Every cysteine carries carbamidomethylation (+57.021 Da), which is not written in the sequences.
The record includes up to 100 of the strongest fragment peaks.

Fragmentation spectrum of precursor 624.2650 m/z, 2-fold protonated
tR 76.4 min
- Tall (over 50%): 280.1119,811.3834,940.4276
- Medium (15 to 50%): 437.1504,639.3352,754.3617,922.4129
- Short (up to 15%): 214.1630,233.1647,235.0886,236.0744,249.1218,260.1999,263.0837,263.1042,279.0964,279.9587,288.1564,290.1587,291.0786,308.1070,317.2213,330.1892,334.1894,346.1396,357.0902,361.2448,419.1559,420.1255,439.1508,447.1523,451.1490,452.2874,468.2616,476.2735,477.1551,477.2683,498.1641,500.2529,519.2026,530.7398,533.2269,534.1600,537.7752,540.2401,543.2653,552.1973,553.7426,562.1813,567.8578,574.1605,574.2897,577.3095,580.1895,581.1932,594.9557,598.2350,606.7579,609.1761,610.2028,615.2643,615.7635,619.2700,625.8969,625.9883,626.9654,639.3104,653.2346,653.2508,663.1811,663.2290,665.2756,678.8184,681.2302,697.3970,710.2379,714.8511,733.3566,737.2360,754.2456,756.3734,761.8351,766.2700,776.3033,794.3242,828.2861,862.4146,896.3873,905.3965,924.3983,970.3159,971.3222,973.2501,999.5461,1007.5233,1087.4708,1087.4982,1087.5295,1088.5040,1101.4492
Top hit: CFEGDYDTIK (99%)
Mass error: -1.7 ppm; Share of listed intensity explained: 62%; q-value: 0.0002; Residues the ladder does not order: I9-K10
Fragment assignments: 260.1999 y2+ +IK, 361.2448 y3+ +T, 476.2735 y4+ +D, 639.3352 y5+ +Y, 754.3617 y6+ +D, 811.3834 y7+ +G, 940.4276 y8+ +E, 1087.4982 y9+ +F, 308.1070 b2+ +CF, 437.1504 b3+ +E, 922.4129 y8-H2O+, 754.2456 b6-H2O+, 280.1119 a2+, 615.2643 p-H2O++, 279.0964 internal DY, 451.1490 internal GDYD, 615.7635 p-H2O++ isotope, 1088.5040 y9+ isotope

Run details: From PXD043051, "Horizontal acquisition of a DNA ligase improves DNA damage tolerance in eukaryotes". Sample source (organism): Adineta vaga. Sample details: material: whole animal soluble protein extract. Protease for the digest: trypsin. The data come from timsTOF Pro.